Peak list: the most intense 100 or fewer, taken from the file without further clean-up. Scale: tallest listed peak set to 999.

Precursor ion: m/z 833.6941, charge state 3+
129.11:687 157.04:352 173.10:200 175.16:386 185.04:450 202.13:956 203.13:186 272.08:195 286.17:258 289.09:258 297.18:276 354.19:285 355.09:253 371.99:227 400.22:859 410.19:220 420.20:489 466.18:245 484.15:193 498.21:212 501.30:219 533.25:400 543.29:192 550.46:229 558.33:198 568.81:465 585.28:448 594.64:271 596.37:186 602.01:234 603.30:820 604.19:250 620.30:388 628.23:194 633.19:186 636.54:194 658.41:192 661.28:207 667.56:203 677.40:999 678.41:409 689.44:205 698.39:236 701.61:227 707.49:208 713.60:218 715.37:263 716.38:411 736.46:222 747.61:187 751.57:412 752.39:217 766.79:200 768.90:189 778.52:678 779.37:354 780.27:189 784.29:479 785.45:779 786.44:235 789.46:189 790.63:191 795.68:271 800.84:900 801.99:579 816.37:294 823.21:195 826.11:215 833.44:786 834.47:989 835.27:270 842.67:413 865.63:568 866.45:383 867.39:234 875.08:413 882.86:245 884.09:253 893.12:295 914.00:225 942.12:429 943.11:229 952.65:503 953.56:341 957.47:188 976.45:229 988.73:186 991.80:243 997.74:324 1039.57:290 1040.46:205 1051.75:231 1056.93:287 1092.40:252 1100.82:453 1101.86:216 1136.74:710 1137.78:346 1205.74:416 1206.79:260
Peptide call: SNSTETLS(ph)PAKS(ph)PSSSTGSIASSR
Probability: 65%
Lower-ranked matches: SNSTET(ph)LSPAKS(ph)PSSSTGSIASSR (confidence 20%); SNST(ph)ETLSPAKS(ph)PSSSTGSIASSR (confidence 10%)
The peaks do not settle the modification site.
Organism: Homo sapiens
Measured neutral mass: 2498.060 Da
Interpreted peaks (top candidate): [(175.16, "y1 +R"), (420.20, "y4 +ASS"), (533.25, "y5 +I"), (677.40, "y7 +GS"), (778.52, "y8 +T"), (865.63, "y9 +S"), (952.65, "y10 +S"), (1039.57, "y11 +S"), (1136.74, "y12 +P"), (568.81, "y12++"), (716.38, "y14++ +KS(ph)"), (884.09, "y17++ +S(ph)PA"), (661.28, "y19+++ +TL"), (202.13, "b2 +SN"), (289.09, "b3 +S"), (667.56, "y14-H3PO4++"), (1100.82, "y22-H3PO4++"), (501.30, "b5-H2O"), (715.37, "b7-H2O"), (768.90, "b15-H3PO4++"), (620.30, "y6 or b6"), (678.41, "y7 M+1"), (779.37, "y8 M+1"), (866.45, "y9 M+1"), (953.56, "y10 M+1"), (1040.46, "y11 M+1"), (1137.78, "y12 M+1")]

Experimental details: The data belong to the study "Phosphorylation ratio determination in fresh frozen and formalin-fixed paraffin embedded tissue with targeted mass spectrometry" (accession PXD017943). Taxon: Homo sapiens. Sample conditions: material: fresh frozen brain tissue; clinical group: normal brain. Acquired on Orbitrap Fusion Lumos. Fragment masses are of low resolution, good to about 0.5 m/z.